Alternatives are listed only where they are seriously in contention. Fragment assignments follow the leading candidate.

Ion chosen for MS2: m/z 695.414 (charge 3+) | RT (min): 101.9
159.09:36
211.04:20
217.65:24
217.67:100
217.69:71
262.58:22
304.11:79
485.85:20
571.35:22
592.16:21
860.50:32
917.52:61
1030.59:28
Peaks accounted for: 917.52 [y8], 159.09 [imm W], 860.50 [y7], 1030.59 [y9]
Candidate peptides:
1. ISLLLIQSWLGPLQFLSR - 60%
2. another sequence or form - 40%
Precursor neutral mass: 2083.220 Da

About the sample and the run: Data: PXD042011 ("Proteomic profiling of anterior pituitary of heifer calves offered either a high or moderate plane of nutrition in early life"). Species sampled: Bos taurus. Conditions of this sample: material: anterior pituitary; time: 21 weeks of age. The enzyme used for digestion was trypsin. Acquired on Q Exactive HF with HCD.